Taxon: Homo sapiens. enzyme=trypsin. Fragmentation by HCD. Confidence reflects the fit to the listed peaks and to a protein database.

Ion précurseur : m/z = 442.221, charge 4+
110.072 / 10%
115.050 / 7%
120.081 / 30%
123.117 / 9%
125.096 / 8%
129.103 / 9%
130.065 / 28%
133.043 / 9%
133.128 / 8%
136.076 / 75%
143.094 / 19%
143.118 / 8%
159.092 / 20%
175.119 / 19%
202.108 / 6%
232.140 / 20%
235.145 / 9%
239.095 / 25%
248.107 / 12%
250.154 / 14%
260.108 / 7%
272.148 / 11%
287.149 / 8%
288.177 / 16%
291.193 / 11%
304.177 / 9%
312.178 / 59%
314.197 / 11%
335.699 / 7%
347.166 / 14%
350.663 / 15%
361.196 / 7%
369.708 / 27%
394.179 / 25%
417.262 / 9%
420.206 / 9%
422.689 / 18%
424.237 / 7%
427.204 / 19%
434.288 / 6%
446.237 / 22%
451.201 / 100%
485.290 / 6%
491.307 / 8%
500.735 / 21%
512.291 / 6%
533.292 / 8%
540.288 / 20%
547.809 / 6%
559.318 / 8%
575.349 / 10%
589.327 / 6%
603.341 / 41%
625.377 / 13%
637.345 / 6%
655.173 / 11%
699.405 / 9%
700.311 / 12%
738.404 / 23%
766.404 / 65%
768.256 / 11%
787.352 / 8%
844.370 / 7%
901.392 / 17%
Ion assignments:
175.119,y1
312.178,y2
427.204,y3
540.288,y4
350.663,y5^2
787.352,y6
394.179,y6^2
844.370,y7
422.689,y7^2
901.392,y8
451.201,y8^2
500.735,y9^2
304.177,b2
417.262,b3
603.341,b4
766.404,b5
287.149,b2-NH3
424.237,b6-H2O^2
575.349,a4
738.404,a5
115.050,internal-GG
110.072,imm(H)
120.081,imm(F)
133.043,imm(C(cam))
136.076,imm(Y)
159.092,imm(W)
Leading candidate: FRLWYVGGSC[+57.0215]LDHR (prob. 99%)
Modified residues: carbamidomethylation on C10; Chemical formula: C80H116N24O20S; Intensity explained: 60%; Bond coverage: 12 of 13; Measured neutral mass: 1764.855 Da; Order not shown by the fragments: F1-R2